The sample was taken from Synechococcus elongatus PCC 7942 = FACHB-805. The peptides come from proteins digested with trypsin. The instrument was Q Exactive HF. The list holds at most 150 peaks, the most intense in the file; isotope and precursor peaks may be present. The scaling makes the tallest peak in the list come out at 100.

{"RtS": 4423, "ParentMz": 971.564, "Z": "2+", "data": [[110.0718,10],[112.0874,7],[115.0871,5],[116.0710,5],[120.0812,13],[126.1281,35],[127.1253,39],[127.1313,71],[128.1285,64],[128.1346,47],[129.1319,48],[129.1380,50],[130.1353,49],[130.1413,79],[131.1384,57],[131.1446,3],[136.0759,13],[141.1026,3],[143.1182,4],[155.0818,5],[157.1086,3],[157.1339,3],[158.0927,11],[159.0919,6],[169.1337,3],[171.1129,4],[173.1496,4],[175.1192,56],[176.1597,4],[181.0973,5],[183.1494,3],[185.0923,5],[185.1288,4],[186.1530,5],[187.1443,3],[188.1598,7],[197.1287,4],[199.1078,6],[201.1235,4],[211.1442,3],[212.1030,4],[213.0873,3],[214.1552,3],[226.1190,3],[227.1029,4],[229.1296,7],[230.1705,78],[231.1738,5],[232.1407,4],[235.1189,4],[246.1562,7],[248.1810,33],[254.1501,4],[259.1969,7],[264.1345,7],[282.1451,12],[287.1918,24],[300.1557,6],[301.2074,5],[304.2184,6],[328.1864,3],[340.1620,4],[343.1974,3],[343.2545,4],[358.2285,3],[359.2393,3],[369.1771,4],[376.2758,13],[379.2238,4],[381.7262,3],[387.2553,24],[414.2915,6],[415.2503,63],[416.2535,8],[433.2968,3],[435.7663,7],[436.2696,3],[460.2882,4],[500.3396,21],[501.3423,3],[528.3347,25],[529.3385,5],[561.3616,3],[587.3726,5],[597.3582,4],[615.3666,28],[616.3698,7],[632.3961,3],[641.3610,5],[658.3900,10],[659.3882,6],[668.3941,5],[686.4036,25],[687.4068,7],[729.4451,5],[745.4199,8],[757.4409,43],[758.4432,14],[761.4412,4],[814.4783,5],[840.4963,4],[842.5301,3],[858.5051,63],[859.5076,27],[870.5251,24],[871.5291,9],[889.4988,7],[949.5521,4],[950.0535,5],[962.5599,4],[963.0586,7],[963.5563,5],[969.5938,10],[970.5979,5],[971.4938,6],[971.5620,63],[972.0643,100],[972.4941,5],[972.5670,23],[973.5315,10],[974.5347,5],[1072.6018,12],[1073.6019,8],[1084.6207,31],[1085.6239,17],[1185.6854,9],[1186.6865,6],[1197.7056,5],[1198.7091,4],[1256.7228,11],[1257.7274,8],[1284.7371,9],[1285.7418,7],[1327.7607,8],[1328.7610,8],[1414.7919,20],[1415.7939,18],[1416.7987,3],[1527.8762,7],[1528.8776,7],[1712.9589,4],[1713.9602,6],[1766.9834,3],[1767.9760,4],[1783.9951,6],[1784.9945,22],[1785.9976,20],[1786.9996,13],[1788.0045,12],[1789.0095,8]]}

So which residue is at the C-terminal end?
Residue: arginine (R).

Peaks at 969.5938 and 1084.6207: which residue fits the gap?
The spacing of 115.0269 matches aspartate (D), whose residue mass is 115.0269.

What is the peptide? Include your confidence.
1. (+229.16)-GQISAAIVDLSPTTIAR (99%)

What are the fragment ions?
y1 at 175.1192; y2 at 246.1562; y3 at 359.2393; y4 at 460.2882; y6 at 658.3900; y7 at 745.4199; y8 at 858.5051; y9 at 973.5315; y10 at 1072.6018; y11 at 1185.6854; y12 at 1256.7228; y13 at 1327.7607; y14 at 1414.7919; y15 at 1527.8762; b1 at 287.1918; b2 at 415.2503; b3 at 528.3347; b4 at 615.3666; b5 at 686.4036; b6 at 757.4409; b7 at 870.5251; b8 at 969.5938; b9 at 1084.6207; b10 at 1197.7056; b11 at 1284.7371; y1-H2O at 157.1086; y1-NH3 at 158.0927; y2-NH3 at 229.1296; y6-NH3 at 641.3610; y8-H2O at 840.4963; b4-H2O at 597.3582; b5-H2O at 668.3941; a1 at 259.1969; a2 at 387.2553; a3 at 500.3396; a4 at 587.3726; a6 at 729.4451; a7 at 842.5301; parent-H2O²⁺ at 962.5599; parent-NH3²⁺ at 963.0586; parent²⁺ at 971.5620; int AI-CO at 157.1339; int PT-CO at 171.1129; int PT-H2O at 181.0973; int SP at 185.0923; int AI at 185.1288; int PT at 199.1078; int IS at 201.1235; int PTT-H2O at 282.1451; int PTT at 300.1557; int IVD at 328.1864; int ISAA at 343.1974; imm. R-NH3 at 112.0874; whole tag at 230.1705; reporter ion at 126.1281; reporter ion at 127.1253; reporter ion at 127.1313; reporter ion at 128.1285; reporter ion at 128.1346; reporter ion at 129.1319; reporter ion at 129.1380; reporter ion at 130.1353; reporter ion at 130.1413; reporter ion at 131.1384; reporter ion at 131.1446; whole tag iso1 at 231.1738; b2 iso1 at 416.2535; a3 iso1 at 501.3423; b3 iso1 at 529.3385; b4 iso1 at 616.3698; y6 iso1 at 659.3882; b5 iso1 at 687.4068; b6 iso1 at 758.4432; y8 iso1 at 859.5076; b7 iso1 at 871.5291; parent-NH3²⁺ iso1 at 963.5563; b8 iso1 at 970.5979; parent²⁺ iso1 at 972.0643; parent²⁺ iso2 at 972.5670; y9 iso1 at 974.5347; y10 iso1 at 1073.6019; b9 iso1 at 1085.6239; y11 iso1 at 1186.6865; b10 iso1 at 1198.7091; y12 iso1 at 1257.7274; b11 iso1 at 1285.7418; y13 iso1 at 1328.7610; y14 iso1 at 1415.7939; y14 iso2 at 1416.7987; y15 iso1 at 1528.8776

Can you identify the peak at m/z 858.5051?
m/z 858.5051 represents y8, namely the last 8 residues (LSPTTIAR), charge 1+.

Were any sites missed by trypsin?
None were missed.

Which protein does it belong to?
Phycocyanobilin:ferredoxin oxidoreductase (pcyA, Q8KPS9), residues 109 to 125 (shared; other genes: 1).